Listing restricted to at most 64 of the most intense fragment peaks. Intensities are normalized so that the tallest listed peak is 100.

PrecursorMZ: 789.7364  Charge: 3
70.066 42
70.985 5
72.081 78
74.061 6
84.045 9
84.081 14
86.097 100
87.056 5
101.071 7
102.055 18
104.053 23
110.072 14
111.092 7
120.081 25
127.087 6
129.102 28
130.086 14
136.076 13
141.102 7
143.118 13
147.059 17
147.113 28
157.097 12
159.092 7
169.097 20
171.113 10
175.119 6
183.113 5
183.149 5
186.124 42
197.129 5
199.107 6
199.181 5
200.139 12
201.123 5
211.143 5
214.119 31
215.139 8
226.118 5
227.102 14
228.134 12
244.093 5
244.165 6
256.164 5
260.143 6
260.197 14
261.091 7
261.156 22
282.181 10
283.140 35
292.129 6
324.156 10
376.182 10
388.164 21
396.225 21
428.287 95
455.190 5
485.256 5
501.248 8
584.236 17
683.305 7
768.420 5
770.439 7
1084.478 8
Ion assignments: y1+ at 147.113 | y1++ at 74.061 | y2+ at 260.197 | y4+ at 428.287 | y7+ at 770.439 | b2+ at 214.119 | b3+ at 388.164 | b4+ at 501.248 | b9+ at 1084.478 | y1-H2O+ at 129.102 | y1-NH3+ at 130.086 | a1+ at 87.056 | a2+ at 186.124 | internal PA-CO at 141.102 | internal VA-CO at 143.118 | internal PA at 169.097 | internal VA at 171.113 | internal LP-CO at 183.149 | internal VP at 197.129 | internal PE-CO at 199.107 | internal QV-CO at 200.139 | internal LP at 211.143 | internal LT at 215.139 | internal PE at 227.102 | internal QV at 228.134 | internal DQ at 244.093 | internal EM at 261.091 | internal PAL at 282.181 | internal PPE at 324.156 | internal QVPA at 396.225 | internal PPEME at 584.236 | internal PPEMEV at 683.305 | Imm-P at 70.066 | Imm-V at 72.081 | Imm-E-H2O at 84.045 | Imm-K-NH3 at 84.081 | Imm-L/I at 86.097 | Imm-Q at 101.071 | Imm-E at 102.055 | Imm-M at 104.053
Candidates: {"NVC(pam)LPPEMEVALTEDQVPALK": "90%"}
Elemental formula: C103H171N25O34S2; Calculated mass: 2366.1862 Da; Error: +0.5 ppm; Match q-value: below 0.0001; Species: Homo sapiens; Order taken from the database: N1-V2, P5-E9, V10-E14, D15-V17, P18-A19

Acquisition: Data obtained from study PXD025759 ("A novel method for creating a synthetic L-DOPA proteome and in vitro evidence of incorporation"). Sample species: Homo sapiens. Experimental condition: strain: SH-SY5Y; material: cell lysate tryptic digest (pooled, untreated cells); treatment: none (unconverted control digest); dose: none. The proteins underwent trypsin digestion. Mass spectrometer: Q Exactive.